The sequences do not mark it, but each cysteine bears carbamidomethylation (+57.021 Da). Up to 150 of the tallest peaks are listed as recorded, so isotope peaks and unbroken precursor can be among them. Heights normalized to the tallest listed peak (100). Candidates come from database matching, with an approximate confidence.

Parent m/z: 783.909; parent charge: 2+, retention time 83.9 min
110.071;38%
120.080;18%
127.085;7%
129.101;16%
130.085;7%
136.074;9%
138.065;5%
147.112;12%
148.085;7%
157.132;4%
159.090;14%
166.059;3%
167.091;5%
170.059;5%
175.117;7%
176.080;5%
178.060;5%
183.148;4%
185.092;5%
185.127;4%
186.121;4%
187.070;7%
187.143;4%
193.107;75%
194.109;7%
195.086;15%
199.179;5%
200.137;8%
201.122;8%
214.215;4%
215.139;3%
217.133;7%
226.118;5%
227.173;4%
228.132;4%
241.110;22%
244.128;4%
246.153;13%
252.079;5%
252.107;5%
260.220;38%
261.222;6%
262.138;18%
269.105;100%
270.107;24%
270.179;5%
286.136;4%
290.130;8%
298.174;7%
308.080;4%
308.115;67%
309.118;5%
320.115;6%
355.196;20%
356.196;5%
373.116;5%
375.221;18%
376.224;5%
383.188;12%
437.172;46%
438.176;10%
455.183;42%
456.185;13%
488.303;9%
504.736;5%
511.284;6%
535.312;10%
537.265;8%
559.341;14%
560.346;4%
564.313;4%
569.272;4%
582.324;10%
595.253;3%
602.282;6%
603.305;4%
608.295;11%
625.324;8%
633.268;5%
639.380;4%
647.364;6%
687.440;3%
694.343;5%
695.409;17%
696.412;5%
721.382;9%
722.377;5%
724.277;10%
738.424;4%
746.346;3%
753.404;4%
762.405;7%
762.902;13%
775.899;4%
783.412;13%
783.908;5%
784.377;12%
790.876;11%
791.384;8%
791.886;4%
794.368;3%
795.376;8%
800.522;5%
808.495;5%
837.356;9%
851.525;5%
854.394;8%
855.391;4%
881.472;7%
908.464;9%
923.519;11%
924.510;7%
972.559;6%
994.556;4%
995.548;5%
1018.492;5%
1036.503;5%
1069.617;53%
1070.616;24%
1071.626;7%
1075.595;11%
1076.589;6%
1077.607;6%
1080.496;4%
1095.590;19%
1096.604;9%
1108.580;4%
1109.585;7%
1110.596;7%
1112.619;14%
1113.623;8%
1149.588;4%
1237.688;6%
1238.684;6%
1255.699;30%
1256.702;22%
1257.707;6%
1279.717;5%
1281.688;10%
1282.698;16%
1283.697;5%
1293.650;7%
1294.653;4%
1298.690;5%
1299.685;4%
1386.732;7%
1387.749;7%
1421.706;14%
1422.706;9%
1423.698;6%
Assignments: imm H = 110.071, y1-H2O = 129.101, y1-NH3 = 130.085, y1 = 147.112, imm W = 159.090, a2 = 241.110, y2-H2O = 244.128, y2 = 262.138, b2 = 269.105, internal PGD = 270.107, internal GDI = 286.136, y3 = 375.221, y3 iso1 = 376.224, internal PGDI = 383.188, b3-H2O = 437.172, b3-H2O iso1 = 438.176, b3 = 455.183, internal WPGD = 456.185, y4 = 488.303, b8++ = 504.736, y5 = 559.341, y5 iso1 = 560.346, internal PGDIK[Carbamyl]A = 625.324, b6 = 724.277, y10-NH3 = 1095.590, y10 = 1112.619, y10 iso1 = 1113.623, y11 = 1298.690, y11 iso1 = 1299.685
Candidates, best first:
1. HMWPGDIK[Carbamyl]AILDK, 90%
Formula: C71H111N19O19S
Monoisotopic mass: 1565.8024 Da
Share of listed intensity explained: 32%
Bonds covered: 8 of 12

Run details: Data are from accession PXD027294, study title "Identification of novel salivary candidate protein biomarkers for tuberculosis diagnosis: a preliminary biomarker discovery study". The sample comes from Homo sapiens. Conditions of this sample: material: saliva. Proteolysis: trypsin. Fragmentation was carried out by HCD, with Q Exactive as the instrument.